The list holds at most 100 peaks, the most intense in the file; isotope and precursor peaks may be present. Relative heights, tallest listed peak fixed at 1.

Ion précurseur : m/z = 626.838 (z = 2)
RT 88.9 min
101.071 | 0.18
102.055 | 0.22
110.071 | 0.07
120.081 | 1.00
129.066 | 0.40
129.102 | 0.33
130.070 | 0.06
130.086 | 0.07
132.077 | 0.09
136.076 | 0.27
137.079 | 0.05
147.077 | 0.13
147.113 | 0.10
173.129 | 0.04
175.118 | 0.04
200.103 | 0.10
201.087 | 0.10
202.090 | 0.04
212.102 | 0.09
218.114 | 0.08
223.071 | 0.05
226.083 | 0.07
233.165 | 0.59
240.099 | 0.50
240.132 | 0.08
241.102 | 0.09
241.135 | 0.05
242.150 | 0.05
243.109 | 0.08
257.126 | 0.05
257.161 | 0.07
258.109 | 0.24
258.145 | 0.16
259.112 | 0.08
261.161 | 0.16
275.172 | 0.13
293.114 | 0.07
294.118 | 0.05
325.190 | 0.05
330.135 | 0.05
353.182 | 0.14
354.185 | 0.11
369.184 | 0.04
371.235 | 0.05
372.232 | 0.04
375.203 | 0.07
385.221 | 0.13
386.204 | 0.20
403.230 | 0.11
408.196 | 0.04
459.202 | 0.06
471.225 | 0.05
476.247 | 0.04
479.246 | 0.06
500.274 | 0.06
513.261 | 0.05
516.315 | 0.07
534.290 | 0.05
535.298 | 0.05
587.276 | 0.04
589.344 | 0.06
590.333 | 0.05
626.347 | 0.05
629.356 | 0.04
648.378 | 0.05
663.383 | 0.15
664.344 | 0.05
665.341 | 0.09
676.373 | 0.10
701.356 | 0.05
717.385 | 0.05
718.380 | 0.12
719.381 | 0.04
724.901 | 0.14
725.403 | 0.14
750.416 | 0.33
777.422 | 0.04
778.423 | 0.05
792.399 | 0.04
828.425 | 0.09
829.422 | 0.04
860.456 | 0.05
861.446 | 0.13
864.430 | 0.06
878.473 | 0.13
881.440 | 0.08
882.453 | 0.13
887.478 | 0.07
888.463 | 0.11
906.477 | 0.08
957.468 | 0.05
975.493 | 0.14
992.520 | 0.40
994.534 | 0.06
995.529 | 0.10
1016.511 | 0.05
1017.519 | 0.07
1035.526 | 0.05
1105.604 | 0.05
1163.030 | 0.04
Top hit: FLNQSFIQQK
Estimated probability: 99%
Mods: none
Chemical formula: C58H89N15O16
Bond coverage: 9 of 9
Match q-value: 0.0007
From protein: Cytochrome b-c1 complex subunit 1, mitochondrial (COR1, P07256)
Peptide ends: one end was not made by the enzyme
Fragment annotation:
101.071 → imm Q
120.081 → imm F
129.102 → y1-H2O
130.086 → y1-NH3
147.113 → y1
233.165 → a2
257.161 → y2-H2O
258.145 → y2-NH3
261.161 → b2
275.172 → y2
375.203 → b3
385.221 → y3-H2O
386.204 → y3-NH3
403.230 → y3
516.315 → y4
663.383 → y5
750.416 → y6
860.456 → y7-H2O
861.446 → y7-NH3
878.473 → y7
975.493 → y8-NH3
992.520 → y8
1105.604 → y9

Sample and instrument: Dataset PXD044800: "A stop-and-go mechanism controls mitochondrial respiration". The sample is from Saccharomyces cerevisiae. Proteins were proteolysed with trypsin. Spectra were acquired on Orbitrap Exploris 480.